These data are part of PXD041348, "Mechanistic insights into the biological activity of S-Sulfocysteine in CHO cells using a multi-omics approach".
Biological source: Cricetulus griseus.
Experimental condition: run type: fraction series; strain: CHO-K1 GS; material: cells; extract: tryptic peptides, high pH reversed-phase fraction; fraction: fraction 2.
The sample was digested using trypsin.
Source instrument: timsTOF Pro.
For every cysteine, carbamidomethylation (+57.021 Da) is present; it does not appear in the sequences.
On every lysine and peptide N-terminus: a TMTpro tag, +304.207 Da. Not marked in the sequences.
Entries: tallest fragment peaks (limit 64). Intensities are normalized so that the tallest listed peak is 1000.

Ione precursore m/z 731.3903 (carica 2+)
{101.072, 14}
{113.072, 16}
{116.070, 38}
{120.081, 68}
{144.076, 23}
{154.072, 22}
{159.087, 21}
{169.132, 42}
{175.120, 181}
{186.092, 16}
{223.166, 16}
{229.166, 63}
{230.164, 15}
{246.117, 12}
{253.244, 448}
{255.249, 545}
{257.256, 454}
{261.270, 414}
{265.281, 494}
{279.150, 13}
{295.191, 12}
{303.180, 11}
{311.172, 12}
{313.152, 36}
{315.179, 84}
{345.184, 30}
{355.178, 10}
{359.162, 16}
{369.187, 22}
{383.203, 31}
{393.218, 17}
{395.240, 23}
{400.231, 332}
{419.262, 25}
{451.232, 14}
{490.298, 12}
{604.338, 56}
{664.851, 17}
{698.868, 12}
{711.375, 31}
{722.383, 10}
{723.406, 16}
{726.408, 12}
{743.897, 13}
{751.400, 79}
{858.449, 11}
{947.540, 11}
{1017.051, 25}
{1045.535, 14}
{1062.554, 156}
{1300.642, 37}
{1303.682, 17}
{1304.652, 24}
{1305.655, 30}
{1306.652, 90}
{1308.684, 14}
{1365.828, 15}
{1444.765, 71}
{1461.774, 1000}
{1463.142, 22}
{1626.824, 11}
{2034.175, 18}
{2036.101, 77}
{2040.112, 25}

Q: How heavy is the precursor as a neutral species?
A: 1460.766 Da, the result of (m/z minus 1.00728) times 2.

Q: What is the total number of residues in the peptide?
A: Number of residues: 10.

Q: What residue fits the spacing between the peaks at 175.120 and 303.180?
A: Gap 128.060: glutamine (Q), residue mass 128.059.

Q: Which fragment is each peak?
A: 1461.774 -> prec, 400.231 -> y3, 175.120 -> y1, 1062.554 -> b7, 751.400 -> b4, 120.081 -> immonium F, 604.338 -> b3, 383.203 -> y3-NH3, 711.375 -> y6, 419.262 -> b1, 101.072 -> immonium Q, 1045.535 -> b7-NH3, 490.298 -> b2, 858.449 -> y7, 303.180 -> y2, 947.540 -> b6, 722.383 -> prec-H2O 2+

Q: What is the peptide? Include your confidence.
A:
  NANFPVDPQR, probability 99%